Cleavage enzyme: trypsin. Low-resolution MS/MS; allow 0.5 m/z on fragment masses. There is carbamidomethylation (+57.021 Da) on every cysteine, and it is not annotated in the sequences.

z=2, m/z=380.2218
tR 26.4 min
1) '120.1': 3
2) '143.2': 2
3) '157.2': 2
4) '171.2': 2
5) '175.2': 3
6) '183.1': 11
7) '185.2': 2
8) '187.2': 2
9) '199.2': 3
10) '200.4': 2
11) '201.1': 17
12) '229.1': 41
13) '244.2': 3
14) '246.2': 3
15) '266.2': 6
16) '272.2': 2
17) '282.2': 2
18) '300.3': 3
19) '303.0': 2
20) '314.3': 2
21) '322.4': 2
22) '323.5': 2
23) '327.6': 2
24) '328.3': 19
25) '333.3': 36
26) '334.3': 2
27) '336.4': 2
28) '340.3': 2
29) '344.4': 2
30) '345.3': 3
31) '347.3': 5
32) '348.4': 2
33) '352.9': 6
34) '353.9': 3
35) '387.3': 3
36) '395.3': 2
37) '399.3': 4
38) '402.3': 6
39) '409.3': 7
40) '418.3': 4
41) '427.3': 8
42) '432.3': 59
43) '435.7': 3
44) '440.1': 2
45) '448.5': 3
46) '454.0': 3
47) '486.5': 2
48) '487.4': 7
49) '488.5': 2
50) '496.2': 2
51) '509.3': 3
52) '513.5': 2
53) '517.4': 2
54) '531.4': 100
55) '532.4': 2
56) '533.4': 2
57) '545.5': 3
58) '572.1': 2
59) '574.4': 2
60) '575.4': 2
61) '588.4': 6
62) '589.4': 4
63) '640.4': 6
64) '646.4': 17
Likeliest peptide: IDVVSAR
Confidence in the match: very strong, 99%
Mods: none
Formula: C32H58N10O11
Theoretical neutral mass: 758.4287 Da
Bond coverage: 6 of 6
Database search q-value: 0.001
Precursor neutral mass: 758.429 Da
Order not fixed by the main ion series: none
Assignments:
175.2 → y1
246.2 → y2
333.3 → y3
432.3 → y4
531.4 → y5
646.4 → y6
229.1 → b2
328.3 → b3
427.3 → b4
157.2 → y1-H2O
409.3 → b4-H2O
201.1 → a2
300.3 → a3
399.3 → a4
532.4 → y5 isotope